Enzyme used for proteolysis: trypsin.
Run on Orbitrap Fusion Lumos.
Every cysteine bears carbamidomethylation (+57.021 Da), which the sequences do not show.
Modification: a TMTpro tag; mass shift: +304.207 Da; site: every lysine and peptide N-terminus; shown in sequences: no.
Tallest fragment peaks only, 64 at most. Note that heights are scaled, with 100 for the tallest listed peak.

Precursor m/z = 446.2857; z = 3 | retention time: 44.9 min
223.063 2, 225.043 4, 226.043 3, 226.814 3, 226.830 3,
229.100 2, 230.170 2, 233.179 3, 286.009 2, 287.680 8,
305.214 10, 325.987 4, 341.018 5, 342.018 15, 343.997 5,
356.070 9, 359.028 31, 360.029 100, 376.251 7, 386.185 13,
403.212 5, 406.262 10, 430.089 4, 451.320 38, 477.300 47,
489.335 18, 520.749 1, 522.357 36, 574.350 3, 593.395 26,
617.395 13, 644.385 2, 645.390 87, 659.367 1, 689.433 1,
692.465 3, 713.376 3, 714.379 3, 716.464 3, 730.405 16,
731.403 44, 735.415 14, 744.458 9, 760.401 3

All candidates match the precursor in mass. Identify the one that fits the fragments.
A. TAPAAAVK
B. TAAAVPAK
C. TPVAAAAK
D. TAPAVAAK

TAPAVAAK, candidate D.

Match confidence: 99%
Interpreted peaks: 645.390 -> b4+, 477.300 -> b2+, 451.320 -> y1+, 522.357 -> y2+, 593.395 -> y3+, 617.395 -> a4+, 305.214 -> intact tag, 406.262 -> b1+, 744.458 -> b5+, 574.350 -> b3+, 716.464 -> a5+, 692.465 -> y4+